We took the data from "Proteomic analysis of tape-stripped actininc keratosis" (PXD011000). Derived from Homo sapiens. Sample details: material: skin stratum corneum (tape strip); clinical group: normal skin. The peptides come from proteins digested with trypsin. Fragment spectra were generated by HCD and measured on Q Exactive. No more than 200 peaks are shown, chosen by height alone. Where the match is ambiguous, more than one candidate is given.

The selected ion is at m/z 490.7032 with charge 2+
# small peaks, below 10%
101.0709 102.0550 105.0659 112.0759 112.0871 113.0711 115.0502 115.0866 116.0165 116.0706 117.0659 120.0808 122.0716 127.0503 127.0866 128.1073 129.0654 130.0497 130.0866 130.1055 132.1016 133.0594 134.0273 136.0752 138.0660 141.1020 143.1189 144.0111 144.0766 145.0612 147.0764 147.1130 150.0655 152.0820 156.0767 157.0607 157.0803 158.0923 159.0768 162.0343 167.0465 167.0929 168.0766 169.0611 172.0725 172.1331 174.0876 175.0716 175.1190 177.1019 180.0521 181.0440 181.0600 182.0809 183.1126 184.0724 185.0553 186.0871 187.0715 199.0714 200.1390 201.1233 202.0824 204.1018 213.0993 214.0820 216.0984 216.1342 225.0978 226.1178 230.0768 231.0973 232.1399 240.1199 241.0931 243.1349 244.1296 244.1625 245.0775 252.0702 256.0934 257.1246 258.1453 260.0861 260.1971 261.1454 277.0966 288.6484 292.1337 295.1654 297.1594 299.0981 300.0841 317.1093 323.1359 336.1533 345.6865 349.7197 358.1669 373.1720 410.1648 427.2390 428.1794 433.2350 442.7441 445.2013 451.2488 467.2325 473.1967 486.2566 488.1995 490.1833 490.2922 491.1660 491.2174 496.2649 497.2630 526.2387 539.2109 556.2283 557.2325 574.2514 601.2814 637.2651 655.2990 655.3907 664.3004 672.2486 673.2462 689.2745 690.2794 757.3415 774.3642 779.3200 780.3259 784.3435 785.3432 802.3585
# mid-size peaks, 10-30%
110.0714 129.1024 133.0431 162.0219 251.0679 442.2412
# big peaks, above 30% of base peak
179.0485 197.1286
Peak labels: 102.0550 E immonium, 133.0431 C(cam) immonium, 174.0876 a2, 179.0485 y1, 180.0521 y1 isotope, 184.0724 b2-H2O, 185.0553 b2-NH3, 202.0824 b2, 292.1337 y2, 299.0981 b3-H2O, 300.0841 b3-NH3, 317.1093 b3, 373.1720 int. DKE, 428.1794 b4-NH3, 445.2013 b4, 486.2566 int. KEDL, 488.1995 int. DKED, 574.2514 b5, 664.3004 y5, 672.2486 b6-NH3, 673.2462 b6-NH3 isotope, 689.2745 b6, 690.2794 b6 isotope, 774.3642 a7, 779.3200 y6, 780.3259 y6 isotope, 784.3435 b7-H2O, 802.3585 b7
Likeliest peptide: SNDKEDLC[Carbamidomethyl] (0.98)
Modified residues: carbamidomethylation on C8 | Calculated monoisotopic mass: 979.3917 Da | Cleavages seen: 6 of 7 | Protein's organism: Homo sapiens | Specificity: one end was not made by the enzyme